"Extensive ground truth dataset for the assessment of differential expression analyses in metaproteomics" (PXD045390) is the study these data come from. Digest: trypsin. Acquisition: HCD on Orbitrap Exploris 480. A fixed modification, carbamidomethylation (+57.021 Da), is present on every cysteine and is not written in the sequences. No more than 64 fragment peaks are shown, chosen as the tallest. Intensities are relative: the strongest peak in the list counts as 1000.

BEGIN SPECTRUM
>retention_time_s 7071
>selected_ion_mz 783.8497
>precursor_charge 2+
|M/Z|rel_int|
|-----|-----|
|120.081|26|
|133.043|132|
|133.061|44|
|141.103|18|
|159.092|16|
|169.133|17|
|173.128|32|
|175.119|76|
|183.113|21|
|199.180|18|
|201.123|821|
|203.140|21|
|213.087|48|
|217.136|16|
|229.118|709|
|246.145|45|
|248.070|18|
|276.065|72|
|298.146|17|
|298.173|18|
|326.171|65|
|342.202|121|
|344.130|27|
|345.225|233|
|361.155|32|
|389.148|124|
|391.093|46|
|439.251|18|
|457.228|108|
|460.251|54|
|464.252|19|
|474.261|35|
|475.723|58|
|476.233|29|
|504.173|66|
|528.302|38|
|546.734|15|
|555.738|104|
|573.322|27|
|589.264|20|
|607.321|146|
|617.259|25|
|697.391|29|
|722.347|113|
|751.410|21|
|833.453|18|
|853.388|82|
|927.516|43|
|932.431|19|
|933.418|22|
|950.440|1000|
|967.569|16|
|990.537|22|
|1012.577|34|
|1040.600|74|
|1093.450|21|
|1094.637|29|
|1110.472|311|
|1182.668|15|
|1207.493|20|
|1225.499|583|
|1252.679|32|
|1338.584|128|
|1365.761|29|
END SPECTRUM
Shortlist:
1. DIIDCPMDFDGLR 0.99
Calculated monoisotopic mass: 1565.6854 Da | Precursor error: -0.4 ppm | Backbone bonds with an ion: 10 of 12 | Neutral mass: 1565.685 Da | Order not fixed by the main ion series: D1-I2, G11-L12
Labelled peaks: 175.119 (y1 +R), 345.225 (y3 +GL), 460.251 (y4 +D), 607.321 (y5 +F), 722.347 (y6 +D), 853.388 (y7 +M), 950.440 (y8 +P), 475.723 (y8^2+), 1110.472 (y9 +C), 555.738 (y9^2+), 1225.499 (y10 +D), 1338.584 (y11 +I), 229.118 (b2 +DI), 342.202 (b3 +I), 457.228 (b4 +D), 617.259 (b5 +C), 932.431 (y8-H2O), 933.418 (y8-NH3), 1093.450 (y9-NH3), 546.734 (y9-H2O^2+), 1207.493 (y10-H2O), 201.123 (a2), 589.264 (a5), 248.070 (internal-DC-CO), 276.065 (internal-DC), 344.130 (internal-PMD), 389.148 (internal-IDC), 120.081 (immonium F), 133.043 (immonium C(cam))